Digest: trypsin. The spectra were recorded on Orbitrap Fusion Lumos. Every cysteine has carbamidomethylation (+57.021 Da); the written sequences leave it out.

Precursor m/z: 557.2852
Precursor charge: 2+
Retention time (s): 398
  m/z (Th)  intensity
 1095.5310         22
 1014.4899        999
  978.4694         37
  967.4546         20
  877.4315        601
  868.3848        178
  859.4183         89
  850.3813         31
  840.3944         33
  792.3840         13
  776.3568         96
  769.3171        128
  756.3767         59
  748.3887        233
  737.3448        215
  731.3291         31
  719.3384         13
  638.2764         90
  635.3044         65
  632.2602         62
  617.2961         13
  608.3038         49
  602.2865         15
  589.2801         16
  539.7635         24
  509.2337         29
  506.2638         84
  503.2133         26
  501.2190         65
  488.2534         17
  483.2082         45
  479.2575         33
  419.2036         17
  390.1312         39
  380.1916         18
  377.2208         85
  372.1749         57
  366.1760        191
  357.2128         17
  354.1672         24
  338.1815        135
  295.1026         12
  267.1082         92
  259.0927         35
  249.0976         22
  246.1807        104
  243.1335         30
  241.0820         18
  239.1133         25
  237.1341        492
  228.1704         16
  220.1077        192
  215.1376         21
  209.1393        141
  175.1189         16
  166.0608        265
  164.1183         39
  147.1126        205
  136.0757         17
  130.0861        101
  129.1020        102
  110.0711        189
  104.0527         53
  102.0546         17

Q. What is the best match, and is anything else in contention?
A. VHELEEMVK
Chance of being right: 99%

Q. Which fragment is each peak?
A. 147.1126 (y(1)+), 246.1807 (y(2)+), 377.2208 (y(3)+), 506.2638 (y(4)+), 635.3044 (y(5)+), 748.3887 (y(6)+), 877.4315 (y(7)+), 1014.4899 (y(8)+), 237.1341 (b(2)+), 366.1760 (b(3)+), 479.2575 (b(4)+), 608.3038 (b(5)+), 737.3448 (b(6)+), 868.3848 (b(7)+), 967.4546 (b(8)+), 129.1020 (y(1)-H2O+), 130.0861 (y(1)-NH3+), 228.1704 (y(2)-H2O+), 488.2534 (y(4)-H2O+), 617.2961 (y(5)-H2O+), 859.4183 (y(7)-H2O+), 719.3384 (b(6)-H2O+), 850.3813 (b(7)-H2O+), 209.1393 (a(2)+), 338.1815 (a(3)+), 840.3944 (a(7)+), 215.1376 (internal EL-CO), 239.1133 (internal HE-CO), 241.0820 (internal EE-H2O), 243.1335 (internal EL), 249.0976 (internal HE-H2O), 259.0927 (internal EE), 267.1082 (internal HE), 354.1672 (internal ELE-H2O), 372.1749 (internal ELE), 380.1916 (internal HEL), 390.1312 (internal EEM), 501.2190 (internal ELEE), 503.2133 (internal LEEM), 509.2337 (internal HELE), 102.0546 (imm(E)), 104.0527 (imm(M)), 110.0711 (imm(H))

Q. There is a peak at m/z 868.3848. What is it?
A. The ion b(7)+ gives the peak at m/z 868.3848; it corresponds to the first 7 residues (VHELEEM), charge 1+.

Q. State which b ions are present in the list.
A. b2, b3, b4, b5, b6, b7 and b8.

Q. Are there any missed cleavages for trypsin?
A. No missed cleavages.